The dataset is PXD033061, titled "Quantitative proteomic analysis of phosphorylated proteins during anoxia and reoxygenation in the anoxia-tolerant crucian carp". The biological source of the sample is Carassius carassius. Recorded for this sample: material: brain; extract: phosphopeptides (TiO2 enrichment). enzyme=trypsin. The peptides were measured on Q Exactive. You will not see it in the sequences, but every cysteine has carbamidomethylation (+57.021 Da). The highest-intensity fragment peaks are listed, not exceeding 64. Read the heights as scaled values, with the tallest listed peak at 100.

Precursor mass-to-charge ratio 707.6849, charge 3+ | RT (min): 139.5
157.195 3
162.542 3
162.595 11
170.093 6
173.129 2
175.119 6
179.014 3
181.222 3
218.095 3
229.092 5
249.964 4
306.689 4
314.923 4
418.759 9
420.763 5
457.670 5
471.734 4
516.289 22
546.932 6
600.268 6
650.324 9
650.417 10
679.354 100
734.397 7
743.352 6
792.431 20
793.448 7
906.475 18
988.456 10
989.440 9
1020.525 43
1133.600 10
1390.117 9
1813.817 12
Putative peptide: NMKDLQEEINNLYNNIR (confidence 0.90)
Mods: none
Precursor error: +0.4 ppm
Cleavages seen: 7 of 16
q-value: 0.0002
Order not fixed by the main ion series: N1-E8, N14-I16
What each peak is: 175.119 is y1; 218.095 is a2; 229.092 is int(NN); 516.289 is y4; 679.354 is y5; 792.431 is y6; 906.475 is y7; 988.456 is b8; 1020.525 is y8; 1133.600 is y9